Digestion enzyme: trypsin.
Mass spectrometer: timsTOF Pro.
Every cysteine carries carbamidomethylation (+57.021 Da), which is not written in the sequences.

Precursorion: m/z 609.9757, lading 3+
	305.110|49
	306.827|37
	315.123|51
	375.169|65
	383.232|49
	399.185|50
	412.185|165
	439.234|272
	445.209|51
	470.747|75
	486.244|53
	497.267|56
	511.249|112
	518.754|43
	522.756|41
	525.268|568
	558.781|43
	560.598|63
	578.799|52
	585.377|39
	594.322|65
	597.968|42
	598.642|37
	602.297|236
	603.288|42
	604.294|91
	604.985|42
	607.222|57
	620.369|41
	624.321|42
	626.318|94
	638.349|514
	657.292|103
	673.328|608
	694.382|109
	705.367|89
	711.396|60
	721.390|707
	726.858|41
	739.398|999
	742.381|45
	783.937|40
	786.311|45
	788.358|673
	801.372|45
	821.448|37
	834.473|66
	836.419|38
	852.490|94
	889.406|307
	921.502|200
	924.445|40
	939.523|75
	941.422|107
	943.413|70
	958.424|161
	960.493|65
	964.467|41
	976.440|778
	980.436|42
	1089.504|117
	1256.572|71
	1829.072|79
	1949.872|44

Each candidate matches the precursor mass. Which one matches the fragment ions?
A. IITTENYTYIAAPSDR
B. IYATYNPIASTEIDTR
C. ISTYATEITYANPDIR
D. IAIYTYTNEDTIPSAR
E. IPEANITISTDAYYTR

The peptide is IPEANITISTDAYYTR (E). Matched b and y fragment ions: 1 for A, 0 for B, 0 for C, 0 for D and 13 for E.

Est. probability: 99%
Peak labels: 412.185 internal PEAN, 439.234 y3, 445.209 y7 2+, 525.268 b5, 602.297 y4, 604.294 prec-NH3 3+, 626.318 internal PEANIT, 638.349 b6, 673.328 y5, 721.390 b7-H2O, 739.398 b7, 788.358 y6, 834.473 b8-H2O, 852.490 b8, 889.406 y7, 921.502 b9-H2O, 939.523 b9, 958.424 y8-H2O, 976.440 y8, 1089.504 y9